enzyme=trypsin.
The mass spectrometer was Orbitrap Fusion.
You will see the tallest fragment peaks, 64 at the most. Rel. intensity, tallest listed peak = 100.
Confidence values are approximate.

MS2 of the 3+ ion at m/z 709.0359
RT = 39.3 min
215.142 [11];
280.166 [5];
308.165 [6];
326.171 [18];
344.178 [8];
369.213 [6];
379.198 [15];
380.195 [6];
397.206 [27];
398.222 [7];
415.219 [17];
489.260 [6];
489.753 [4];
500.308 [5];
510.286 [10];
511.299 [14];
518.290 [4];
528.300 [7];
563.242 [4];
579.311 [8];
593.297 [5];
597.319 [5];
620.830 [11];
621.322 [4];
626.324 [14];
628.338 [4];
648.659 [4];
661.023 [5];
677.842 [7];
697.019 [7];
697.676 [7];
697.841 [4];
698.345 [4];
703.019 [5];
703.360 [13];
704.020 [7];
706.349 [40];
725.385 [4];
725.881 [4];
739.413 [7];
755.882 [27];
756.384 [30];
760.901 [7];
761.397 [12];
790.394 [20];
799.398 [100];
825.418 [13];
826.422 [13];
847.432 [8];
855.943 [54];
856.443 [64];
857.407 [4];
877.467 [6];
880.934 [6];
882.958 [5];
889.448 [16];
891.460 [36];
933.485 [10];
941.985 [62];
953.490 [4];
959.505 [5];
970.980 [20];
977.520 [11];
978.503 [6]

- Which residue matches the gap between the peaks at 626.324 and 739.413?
  The step is 113.089; leucine or isoleucine (L/I) has residue mass 113.084 and matches it.

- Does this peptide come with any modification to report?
  No reportable modification.

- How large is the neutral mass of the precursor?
  Subtract 1.00728 from the m/z and multiply the result by 3: 2124.086 Da.

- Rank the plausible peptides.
  ELTALSVGDYVTHIDHGIGK
Posterior probability: 0.99

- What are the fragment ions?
  y_15++ 799.40
y_16++ 13C 856.44
y_18++ 941.99
y_16++ 855.94
y_13++ 706.35
y_17++ 891.46
y_14++ 13C 756.38
b_4-H2O 397.21
y_14++ 755.88
y_15-H2O++ 790.39
b_3-H2O 326.17
b_4 415.22
y_6 626.32
y_5 511.30
prec-NH3+++ 703.36
a_2 215.14
y_9 977.52
b_5-H2O 510.29
y_18-NH3++ 933.49
b_3 344.18
y_16-NH3++ 847.43
b_5 528.30
y_7 739.41
y_12++ 677.84
y_9++ 489.26
b_6-H2O 597.32
y_17-NH3++ 882.96
a_5 500.31
y_9-H2O 959.51
y_13-NH3++ 13C 698.35
y_13-NH3++ 697.84